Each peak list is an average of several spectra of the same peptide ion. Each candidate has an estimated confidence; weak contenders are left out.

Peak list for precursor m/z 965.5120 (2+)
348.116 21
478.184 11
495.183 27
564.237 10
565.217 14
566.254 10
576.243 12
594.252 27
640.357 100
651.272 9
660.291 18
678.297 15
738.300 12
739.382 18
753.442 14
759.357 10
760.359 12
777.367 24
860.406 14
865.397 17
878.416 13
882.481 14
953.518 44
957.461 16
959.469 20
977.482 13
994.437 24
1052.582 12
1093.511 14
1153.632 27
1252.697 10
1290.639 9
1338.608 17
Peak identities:
478.184: b4
565.217: b5
640.357: y6
660.291: b6-H2O
678.297: b6
753.442: y7
759.357: b7-H2O
777.367: b7
860.406: b8-H2O
878.416: b8
882.481: y8
953.518: y9
959.469: b9-H2O
977.482: b9
1052.582: y10
1153.632: y11
1252.697: y12
1290.639: b12
Leading candidate: EGQYSLVTVAEIPPEGLK, very high
Modified residues: none
Elemental formula: C87H140N20O29
Intensity explained: 61%
Backbone bonds with an ion: 9 of 17
Order not fixed by the main ion series: E1-Y4, P13-K18

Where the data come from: The biological material was derived from Zea mays. Peptides were fragmented with CID.